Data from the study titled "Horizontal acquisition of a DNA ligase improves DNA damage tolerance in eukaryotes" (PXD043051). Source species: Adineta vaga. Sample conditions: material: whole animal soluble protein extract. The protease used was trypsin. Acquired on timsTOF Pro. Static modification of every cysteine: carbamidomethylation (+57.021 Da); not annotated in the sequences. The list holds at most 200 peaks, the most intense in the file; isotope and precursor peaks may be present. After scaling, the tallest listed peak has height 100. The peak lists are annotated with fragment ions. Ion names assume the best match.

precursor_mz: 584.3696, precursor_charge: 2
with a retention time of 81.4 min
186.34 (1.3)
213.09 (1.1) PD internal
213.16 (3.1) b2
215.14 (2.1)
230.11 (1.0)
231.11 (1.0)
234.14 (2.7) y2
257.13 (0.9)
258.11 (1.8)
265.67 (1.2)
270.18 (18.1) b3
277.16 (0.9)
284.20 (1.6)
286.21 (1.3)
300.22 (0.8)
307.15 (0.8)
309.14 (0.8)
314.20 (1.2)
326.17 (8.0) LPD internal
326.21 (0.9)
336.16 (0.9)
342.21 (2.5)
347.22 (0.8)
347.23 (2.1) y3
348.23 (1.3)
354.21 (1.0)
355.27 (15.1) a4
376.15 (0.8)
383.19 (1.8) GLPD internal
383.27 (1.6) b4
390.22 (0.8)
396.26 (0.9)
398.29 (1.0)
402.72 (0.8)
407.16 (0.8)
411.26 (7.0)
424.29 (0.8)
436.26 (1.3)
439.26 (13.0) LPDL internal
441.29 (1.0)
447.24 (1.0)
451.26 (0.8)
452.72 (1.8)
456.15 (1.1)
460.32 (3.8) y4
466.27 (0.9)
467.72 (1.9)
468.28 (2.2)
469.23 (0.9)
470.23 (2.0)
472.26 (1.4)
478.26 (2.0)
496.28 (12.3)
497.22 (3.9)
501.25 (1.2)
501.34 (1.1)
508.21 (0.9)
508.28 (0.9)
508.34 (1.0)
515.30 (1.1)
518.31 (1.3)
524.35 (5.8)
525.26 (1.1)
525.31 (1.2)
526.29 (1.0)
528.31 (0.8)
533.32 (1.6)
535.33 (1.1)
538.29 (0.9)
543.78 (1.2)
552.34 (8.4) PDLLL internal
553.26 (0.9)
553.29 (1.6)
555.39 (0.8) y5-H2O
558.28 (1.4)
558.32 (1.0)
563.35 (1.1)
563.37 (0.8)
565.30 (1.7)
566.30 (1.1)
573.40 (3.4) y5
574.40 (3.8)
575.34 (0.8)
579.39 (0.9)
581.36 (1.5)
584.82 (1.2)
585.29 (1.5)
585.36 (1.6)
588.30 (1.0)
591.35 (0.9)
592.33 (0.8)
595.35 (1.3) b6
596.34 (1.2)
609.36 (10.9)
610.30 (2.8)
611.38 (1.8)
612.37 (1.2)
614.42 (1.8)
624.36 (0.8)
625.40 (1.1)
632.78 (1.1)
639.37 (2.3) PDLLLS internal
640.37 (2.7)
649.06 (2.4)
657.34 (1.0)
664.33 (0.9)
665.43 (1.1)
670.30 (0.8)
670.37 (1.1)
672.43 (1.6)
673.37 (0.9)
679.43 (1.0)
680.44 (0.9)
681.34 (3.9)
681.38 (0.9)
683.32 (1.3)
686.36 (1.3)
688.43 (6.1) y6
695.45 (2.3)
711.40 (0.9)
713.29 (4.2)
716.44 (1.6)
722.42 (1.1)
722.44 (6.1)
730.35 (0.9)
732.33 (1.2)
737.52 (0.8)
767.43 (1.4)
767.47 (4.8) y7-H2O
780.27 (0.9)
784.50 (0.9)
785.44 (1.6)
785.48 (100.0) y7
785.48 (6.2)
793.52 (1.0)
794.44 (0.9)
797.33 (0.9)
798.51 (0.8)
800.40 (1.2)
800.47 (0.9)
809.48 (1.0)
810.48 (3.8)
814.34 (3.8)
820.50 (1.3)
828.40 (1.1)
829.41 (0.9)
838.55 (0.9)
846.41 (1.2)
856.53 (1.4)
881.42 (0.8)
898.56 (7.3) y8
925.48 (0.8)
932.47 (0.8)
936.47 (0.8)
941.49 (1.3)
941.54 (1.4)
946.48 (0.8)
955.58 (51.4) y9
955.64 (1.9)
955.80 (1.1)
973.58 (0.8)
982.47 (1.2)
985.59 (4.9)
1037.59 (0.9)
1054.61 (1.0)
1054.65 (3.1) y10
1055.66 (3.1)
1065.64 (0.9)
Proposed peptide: LVGLPDLLLSK - about even or LVGLPDLLISK - about even
The sequence fits with Ile and with Leu.
Neutral mass: 1166.725 Da